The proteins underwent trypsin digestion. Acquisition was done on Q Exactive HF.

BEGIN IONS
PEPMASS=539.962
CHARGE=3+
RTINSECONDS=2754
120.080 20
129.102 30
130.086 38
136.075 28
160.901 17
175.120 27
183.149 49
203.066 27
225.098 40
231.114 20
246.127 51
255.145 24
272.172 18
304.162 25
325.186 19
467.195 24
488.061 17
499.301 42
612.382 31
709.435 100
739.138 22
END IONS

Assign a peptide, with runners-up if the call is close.
- SHNQLSEIPLNLPR (confidence 0.99)

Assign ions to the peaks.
{"y6": 709.435, "y4": 499.301, "b2": 225.098, "y5": 612.382, "y1": 175.120, "y2-NH3": 255.145, "b4": 467.195, "int. PLN": 325.186, "y2": 272.172}

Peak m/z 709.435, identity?
m/z 709.435 is assigned as y6, that is, the last 6 residues (PLNLPR), charge 1+.